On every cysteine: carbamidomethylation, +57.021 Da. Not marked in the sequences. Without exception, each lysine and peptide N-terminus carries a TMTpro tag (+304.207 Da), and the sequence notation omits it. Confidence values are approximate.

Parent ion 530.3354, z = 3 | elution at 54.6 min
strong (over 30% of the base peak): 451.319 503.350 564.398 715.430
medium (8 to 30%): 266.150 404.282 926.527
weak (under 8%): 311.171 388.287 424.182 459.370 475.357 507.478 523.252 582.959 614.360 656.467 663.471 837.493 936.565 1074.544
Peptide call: VVPDPNVIK (0.99)
Modifications: only the fixed ones
Formula: C61[13C]14H127N13[15N]4O19
Theoretical neutral mass: 1587.9845 Da
Mass error: -0.1 ppm
Share of listed intensity explained: 89%
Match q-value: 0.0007
Precursor neutral mass: 1587.984 Da
Interpreted peaks: 451.319: y1+ | 564.398: y2+ | 663.471: y3+ | 404.282: b1+ | 503.350: b2+ | 715.430: b4+ | 926.527: b6+ | 475.357: a2+ | 311.171: internal-PNV | 424.182: internal-PDPN | 523.252: internal-PDPNV

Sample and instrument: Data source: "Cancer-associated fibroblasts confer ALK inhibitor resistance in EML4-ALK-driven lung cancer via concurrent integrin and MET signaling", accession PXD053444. Taxonomy: Homo sapiens. Sample conditions: run type: fraction series; extract: whole proteome (no phospho-enrichment); tmt channels: vehicle (DMSO) or ALK inhibitor (AL1), monoculture or coculture with fibroblasts, 4 replicates each; fraction: 17. enzyme=trypsin. Acquisition instrument: Q Exactive.